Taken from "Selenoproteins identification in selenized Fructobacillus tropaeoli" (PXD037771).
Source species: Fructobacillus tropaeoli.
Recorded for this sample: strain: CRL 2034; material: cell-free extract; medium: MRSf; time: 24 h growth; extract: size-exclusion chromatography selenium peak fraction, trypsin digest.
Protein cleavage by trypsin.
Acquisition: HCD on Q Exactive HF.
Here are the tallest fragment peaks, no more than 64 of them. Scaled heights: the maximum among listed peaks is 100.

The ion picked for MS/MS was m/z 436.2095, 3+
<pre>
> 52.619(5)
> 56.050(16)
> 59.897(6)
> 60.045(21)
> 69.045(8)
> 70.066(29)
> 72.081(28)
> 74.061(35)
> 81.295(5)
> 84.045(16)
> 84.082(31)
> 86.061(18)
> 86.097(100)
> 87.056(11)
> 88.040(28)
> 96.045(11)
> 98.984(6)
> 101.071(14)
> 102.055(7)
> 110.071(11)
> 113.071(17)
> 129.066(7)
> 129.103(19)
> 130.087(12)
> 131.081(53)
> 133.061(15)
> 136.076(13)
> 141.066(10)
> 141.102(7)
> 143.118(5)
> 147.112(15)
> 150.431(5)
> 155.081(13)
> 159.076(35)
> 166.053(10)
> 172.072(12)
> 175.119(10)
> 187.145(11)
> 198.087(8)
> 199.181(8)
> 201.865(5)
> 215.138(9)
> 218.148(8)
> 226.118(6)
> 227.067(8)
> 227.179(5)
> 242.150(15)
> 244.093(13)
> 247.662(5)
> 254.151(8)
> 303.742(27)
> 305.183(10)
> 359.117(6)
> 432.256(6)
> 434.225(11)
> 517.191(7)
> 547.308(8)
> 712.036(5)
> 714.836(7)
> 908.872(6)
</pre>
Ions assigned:
60.045 → a1+
74.061 → y1++
84.045 → imm. E-H2O
84.082 → imm. K-NH3
86.097 → imm. L/I
88.040 → imm. D
101.071 → imm. Q
102.055 → imm. E
129.103 → y1-H2O+
130.087 → y1-NH3+
131.081 → a2+
141.066 → b2-H2O+
147.112 → y1+
159.076 → b2+
218.148 → y2+
305.183 → y3+
359.117 → internal DQD
434.225 → y4+
517.191 → b5+
547.308 → y5+
Possible identities: {"SADQDAATLESAK": "99%"}
Formula: C52H87N15O24 | Error: +1.4 ppm | Share of listed intensity explained: 52% | Bonds covered: 7 of 12 | Source protein: Exopolysaccharide export protein/domain GumC/Wzc1 (GumC) (R53137_KAKDMLNK_00104, A0ABN9YNG7) | Precursor neutral mass: 1305.607 Da | Residues whose order the peaks leave open: S1-A2, D3-D5, A6-T8